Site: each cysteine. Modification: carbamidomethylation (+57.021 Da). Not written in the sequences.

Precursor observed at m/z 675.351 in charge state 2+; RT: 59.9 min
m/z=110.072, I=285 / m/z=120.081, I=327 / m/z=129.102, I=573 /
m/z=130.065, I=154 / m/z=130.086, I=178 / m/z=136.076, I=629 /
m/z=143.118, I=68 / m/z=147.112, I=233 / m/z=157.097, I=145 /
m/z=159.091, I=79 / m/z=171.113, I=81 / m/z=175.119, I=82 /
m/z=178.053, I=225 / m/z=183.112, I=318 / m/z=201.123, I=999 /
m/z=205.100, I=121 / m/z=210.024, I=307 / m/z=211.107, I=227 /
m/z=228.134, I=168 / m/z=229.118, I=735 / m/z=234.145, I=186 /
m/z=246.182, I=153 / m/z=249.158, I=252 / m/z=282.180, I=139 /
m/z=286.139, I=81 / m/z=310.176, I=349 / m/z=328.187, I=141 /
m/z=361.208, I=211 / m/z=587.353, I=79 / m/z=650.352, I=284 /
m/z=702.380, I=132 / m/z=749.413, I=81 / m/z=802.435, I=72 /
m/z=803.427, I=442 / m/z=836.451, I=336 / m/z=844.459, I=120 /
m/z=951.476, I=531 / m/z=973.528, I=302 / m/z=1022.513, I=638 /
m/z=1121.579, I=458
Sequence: EVVADSVW(+3.99)VDVK (prob. 0.90)
Molecular formula: C60H96N14O21 | Monoisotopic mass: 1348.6874 Da | Matched intensity: 59% | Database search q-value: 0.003 | Measured neutral mass: 1348.687 Da | Residues the ladder does not order: E1-V2, W8-V9
Ion assignments:
y(1)-H2O+ 129.10
y(1)-NH3+ 130.09
internal-VA-CO 143.12
y(1)+ 147.11
Imm-W 159.09
internal-VA 171.11
a(2)+ 201.12
b(2)-H2O+ 211.11
b(2)+ 229.12
y(2)+ 246.18
internal-VAD 286.14
b(3)-H2O+ 310.18
b(3)+ 328.19
y(3)+ 361.21
y(5)+ 650.35
y(6)+ 749.41
y(7)+ 836.45
y(8)+ 951.48
y(9)+ 1022.51
y(10)+ 1121.58

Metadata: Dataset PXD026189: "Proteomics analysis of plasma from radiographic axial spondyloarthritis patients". This one is from Homo sapiens. Plasma depleted of six abundant proteins (Hu6 affinity cartridge), short SDS-PAGE migration, single band excised, trypsin digestion, label-free LC-MS/MS on Q Exactive HF. Conditions of this sample: material: depleted plasma; treatment: adalimumab; clinical group: axial spondyloarthritis, responder. Protease: trypsin. What were the spectra measured on? Q Exactive HF.